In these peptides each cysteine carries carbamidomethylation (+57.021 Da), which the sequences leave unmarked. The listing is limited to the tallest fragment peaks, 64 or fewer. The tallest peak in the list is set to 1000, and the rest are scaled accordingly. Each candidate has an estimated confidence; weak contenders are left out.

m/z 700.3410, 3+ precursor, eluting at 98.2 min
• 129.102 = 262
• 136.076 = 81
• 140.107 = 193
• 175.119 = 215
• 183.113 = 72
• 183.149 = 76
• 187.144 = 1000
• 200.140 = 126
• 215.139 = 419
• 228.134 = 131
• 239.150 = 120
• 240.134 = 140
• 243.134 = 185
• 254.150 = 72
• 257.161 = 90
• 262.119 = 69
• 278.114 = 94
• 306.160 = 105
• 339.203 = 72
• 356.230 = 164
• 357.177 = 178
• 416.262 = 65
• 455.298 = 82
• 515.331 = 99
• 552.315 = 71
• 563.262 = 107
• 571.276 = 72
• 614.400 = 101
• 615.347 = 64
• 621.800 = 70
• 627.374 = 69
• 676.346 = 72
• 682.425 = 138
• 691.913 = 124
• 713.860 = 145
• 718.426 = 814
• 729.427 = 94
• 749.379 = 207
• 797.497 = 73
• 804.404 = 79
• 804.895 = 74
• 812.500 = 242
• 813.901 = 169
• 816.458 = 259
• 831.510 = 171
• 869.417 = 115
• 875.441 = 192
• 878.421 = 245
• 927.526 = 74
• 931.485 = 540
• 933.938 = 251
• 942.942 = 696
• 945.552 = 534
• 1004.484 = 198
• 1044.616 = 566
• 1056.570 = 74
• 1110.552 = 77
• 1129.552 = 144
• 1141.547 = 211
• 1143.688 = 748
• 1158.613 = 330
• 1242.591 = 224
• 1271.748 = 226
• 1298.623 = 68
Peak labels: 175.12 y1 | 187.14 a2 | 215.14 b2 | 306.16 y2 | 563.26 y4 | 571.28 y9²⁺ | 621.80 y10²⁺ | 676.35 y5 | 713.86 y11²⁺ | 749.38 y12²⁺ | 804.40 y6 | 804.90 y13-H2O²⁺ | 813.90 y13²⁺ | 869.42 y14-H2O²⁺ | 875.44 y7 | 878.42 y14²⁺ | 933.94 y15-H2O²⁺ | 942.94 y15²⁺ | 1004.48 y8 | 1141.55 y9 | 1242.59 y10
Peptide: TLEEEAK[+56.0262]THEAQIQEMR
Match confidence: 90%
Other contenders: none
Modifications: propionylation on K7
Precursor mass error: +0.5 ppm
Bonds covered: 14 of 16
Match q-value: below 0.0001
From protein: Myosin-9 (MYH9, P35579)
Position in protein: 1175-1191
Precursor neutral mass: 2098.001 Da

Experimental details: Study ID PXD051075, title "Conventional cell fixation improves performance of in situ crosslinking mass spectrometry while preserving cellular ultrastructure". Organisms in this study: Escherichia coli and Homo sapiens. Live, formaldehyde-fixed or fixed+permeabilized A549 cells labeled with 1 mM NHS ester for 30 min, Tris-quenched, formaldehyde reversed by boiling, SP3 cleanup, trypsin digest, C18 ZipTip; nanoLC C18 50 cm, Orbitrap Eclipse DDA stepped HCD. Recorded for this sample: strain: A549; material: cells; treatment: no fixation; dose: 1 mM labeling reagent; time: 30 min labeling; medium: Ham's F-12K with 10% FBS. Digestion was done with trypsin. Fragmentation was carried out by HCD, with Orbitrap Eclipse as the instrument.